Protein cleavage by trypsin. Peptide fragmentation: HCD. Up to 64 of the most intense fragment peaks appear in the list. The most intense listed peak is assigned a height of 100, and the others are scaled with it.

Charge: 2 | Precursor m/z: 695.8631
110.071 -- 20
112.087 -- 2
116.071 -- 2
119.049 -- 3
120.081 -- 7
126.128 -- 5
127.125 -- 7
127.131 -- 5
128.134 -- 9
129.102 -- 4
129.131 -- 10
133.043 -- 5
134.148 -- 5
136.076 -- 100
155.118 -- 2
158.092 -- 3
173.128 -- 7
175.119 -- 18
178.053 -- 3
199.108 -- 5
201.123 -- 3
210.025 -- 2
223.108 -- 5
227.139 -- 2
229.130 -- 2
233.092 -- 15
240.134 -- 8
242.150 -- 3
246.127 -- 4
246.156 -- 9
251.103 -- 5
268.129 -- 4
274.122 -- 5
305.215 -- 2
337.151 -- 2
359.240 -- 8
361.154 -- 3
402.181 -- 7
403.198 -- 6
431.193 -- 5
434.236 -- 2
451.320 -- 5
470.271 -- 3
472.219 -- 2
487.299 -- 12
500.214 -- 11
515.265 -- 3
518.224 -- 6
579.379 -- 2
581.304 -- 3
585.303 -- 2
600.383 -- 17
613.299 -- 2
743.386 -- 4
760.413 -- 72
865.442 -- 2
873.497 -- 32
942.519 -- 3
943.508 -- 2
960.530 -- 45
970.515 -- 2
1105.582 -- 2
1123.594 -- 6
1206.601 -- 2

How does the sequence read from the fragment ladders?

Neutral precursor mass: 1389.712 Da, from m/z 695.8631 at charge 2+.

y series, C-terminal residue first, counted from water plus a proton (19.018):
y1 175.119: +156.101 = R
y2 246.156: +71.037 = A
y3 359.240: +113.084 = L/I
y4 487.299: +128.059 = Q
y5 600.383: +113.084 = L/I
y6 760.413: +160.030 = C(+57.02)
y7 873.497: +113.084 = L/I
y8 960.530: +87.033 = S
y9 1123.594: +163.064 = Y
From the final y ion to the full peptide (MH+): 267.12 = residues left unassigned

b series, read from the N-terminus, starting from a proton (1.007):
b? 268.129: +267.122 = residues left unassigned
b? 431.193: +163.064 = Y
b? 518.224: +87.031 = S

Combined: [267.122 Da]YSLC(+57.02)LQLAR. These steps give only the mass of each gap. L stands for leucine or isoleucine, which have the same mass.

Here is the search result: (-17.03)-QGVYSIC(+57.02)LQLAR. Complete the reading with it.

(-17.03)-QGV accounts for the 267.122 gap (calc. 267.122).
Whole peptide: calculated 1389.707 Da, measured 1389.712.

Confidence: 99%
Annotated peaks: 175.119 is y1, 246.156 is y2, 359.240 is y3, 487.299 is y4, 600.383 is y5, 760.413 is y6, 873.497 is y7, 960.530 is y8, 1123.594 is y9, 268.129 is b3, 431.193 is b4, 518.224 is b5, 158.092 is y1-NH3, 229.130 is y2-NH3, 470.271 is y4-NH3, 743.386 is y6-NH3, 942.519 is y8-H2O, 943.508 is y8-NH3, 1105.582 is y9-H2O, 251.103 is b3-NH3, 500.214 is b5-H2O, 613.299 is b6-H2O, 240.134 is a3, 403.198 is a4, 173.128 is SI-CO internal, 201.123 is SI internal, 242.150 is LQ internal, 246.127 is IC(+57.02)-CO internal, 274.122 is IC(+57.02) internal, 361.154 is SIC(+57.02) internal, 402.181 is C(+57.02)LQ internal, 515.265 is IC(+57.02)LQ internal, 112.087 is R-NH3 immonium, 133.043 is C(cam) immonium, 136.076 is Y immonium